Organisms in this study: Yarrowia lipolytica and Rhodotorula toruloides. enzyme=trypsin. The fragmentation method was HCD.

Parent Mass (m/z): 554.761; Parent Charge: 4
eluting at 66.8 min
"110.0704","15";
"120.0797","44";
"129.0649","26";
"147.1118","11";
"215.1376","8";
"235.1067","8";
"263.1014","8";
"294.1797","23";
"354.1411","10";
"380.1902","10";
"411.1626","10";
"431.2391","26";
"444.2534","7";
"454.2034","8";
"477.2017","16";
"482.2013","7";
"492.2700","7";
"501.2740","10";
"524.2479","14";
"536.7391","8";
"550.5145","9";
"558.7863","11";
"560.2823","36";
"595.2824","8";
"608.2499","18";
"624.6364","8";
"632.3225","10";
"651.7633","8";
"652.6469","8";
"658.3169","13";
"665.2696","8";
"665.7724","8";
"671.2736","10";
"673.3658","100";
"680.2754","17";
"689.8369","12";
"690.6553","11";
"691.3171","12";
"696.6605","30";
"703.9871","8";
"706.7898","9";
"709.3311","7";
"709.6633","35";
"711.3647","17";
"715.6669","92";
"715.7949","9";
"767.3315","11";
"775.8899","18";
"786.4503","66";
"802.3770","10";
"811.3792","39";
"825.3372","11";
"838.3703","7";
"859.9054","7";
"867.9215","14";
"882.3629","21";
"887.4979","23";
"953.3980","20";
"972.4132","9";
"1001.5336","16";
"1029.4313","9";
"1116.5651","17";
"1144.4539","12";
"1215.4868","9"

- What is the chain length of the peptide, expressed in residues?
  Residue count: 20.

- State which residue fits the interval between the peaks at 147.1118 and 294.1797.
  A gap of 147.0679 fits phenylalanine (F), residue mass 147.0684.

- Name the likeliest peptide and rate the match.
  AGDTHLGGEDFDNTLLEHFK
Confidence: 99%

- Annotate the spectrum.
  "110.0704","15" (immonium H);
"120.0797","44" (immonium F);
"129.0649","26" (b2);
"147.1118","11" (y1);
"215.1376","8" (TL internal);
"235.1067","8" (DF-CO internal);
"263.1014","8" (DF internal);
"294.1797","23" (y2);
"354.1411","10" (DTH internal);
"380.1902","10" (LEH internal);
"411.1626","10" (GDTH internal);
"431.2391","26" (y3);
"444.2534","7" (y7^2+);
"454.2034","8" (a5);
"477.2017","16" (b10^2+);
"482.2013","7" (b5);
"492.2700","7" (y8-H2O^2+);
"501.2740","10" (y8^2+);
"524.2479","14" (none);
"536.7391","8" (none);
"550.5145","9" (none);
"558.7863","11" (y9^2+);
"560.2823","36" (y4);
"595.2824","8" (b6);
"608.2499","18" (b12^2+);
"624.6364","8" (y16^3+);
"632.3225","10" (y10^2+);
"651.7633","8" (none);
"652.6469","8" (none);
"658.3169","13" (y17^3+);
"665.2696","8" (b13^2+);
"665.7724","8" (b13^2+ M+1);
"671.2736","10" (none);
"673.3658","100" (y5);
"680.2754","17" (none);
"689.8369","12" (y11^2+);
"690.6553","11" (none);
"691.3171","12" (b8-H2O);
"696.6605","30" (y18^3+);
"703.9871","8" (none);
"706.7898","9" (b14-H2O^2+);
"709.3311","7" (b8);
"709.6633","35" (none);
"711.3647","17" (none);
"715.6669","92" (y19^3+);
"715.7949","9" (b14^2+);
"767.3315","11" (none);
"775.8899","18" (none);
"786.4503","66" (y6);
"802.3770","10" (y14-H2O^2+);
"811.3792","39" (y14^2+);
"825.3372","11" (none);
"838.3703","7" (b9);
"859.9054","7" (none);
"867.9215","14" (y15^2+);
"882.3629","21" (none);
"887.4979","23" (y7);
"953.3980","20" (b10);
"972.4132","9" (none);
"1001.5336","16" (y8);
"1029.4313","9" (none);
"1116.5651","17" (y9);
"1144.4539","12" (none);
"1215.4868","9" (b12)

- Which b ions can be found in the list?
  b2, b5, b6, b8, b9, b10, b12, b13 and b14.

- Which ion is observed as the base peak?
  Identity of m/z 673.3658: y5 - the last 5 residues (LEHFK), charge 1+.

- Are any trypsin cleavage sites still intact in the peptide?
  No.

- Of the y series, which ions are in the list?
  y1, y2, y3, y4, y5, y6, y7, y8, y9, y10, y11, y14, y15, y16, y17, y18 and y19.